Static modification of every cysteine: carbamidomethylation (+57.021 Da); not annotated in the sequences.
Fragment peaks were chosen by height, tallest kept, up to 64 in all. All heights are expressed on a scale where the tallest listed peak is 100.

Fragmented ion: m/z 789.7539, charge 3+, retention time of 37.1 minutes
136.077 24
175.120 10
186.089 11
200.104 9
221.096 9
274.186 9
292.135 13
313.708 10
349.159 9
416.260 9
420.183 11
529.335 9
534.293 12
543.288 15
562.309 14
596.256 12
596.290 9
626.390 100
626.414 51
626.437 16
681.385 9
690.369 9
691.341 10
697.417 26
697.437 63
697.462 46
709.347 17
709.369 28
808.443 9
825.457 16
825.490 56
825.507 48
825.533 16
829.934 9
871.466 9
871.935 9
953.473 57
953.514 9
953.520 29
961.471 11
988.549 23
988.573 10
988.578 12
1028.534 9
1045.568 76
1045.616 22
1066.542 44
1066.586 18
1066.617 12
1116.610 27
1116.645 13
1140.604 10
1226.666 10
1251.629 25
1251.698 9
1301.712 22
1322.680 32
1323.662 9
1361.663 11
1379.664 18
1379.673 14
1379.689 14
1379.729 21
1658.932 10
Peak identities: imm. Y = 136.077, y_1 = 175.120, y_2 = 274.186, y_6^2 = 313.708, y_4 = 416.260, int. QAGY = 420.183, y_5 = 529.335, int. PFIGQ = 543.288, y_6 = 626.390, b_6-18 = 691.341, y_7 = 697.437, b_6 = 709.347, y_8 = 825.490, y_16^2 = 829.934, b_8 = 953.473, y_9 = 988.549, y_10-17 = 1028.534, y_10 = 1045.568, b_9 = 1066.542, y_11 = 1116.610, b_11 = 1251.629, y_13 = 1301.712, b_12 = 1322.680, b_13-18 = 1361.663, b_13 = 1379.689, y_16 = 1658.932
Suggested sequence: IPSTYFPFIGQAGYQAPLAAVR - near certain
PTMs: none | Chemical formula: C113H167N27O29 | Mass error: -1.0 ppm | Cleavages seen: 13 of 21 | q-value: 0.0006

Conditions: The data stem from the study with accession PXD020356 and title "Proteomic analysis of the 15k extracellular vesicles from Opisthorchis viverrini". The material is from Opisthorchis viverrini. The sample: material: extracellular vesicles pelleting at 15,000 g (microvesicles); extract: EV cargo (luminal) proteins. The proteins had been digested by trypsin. Instrument used: TripleTOF 6600.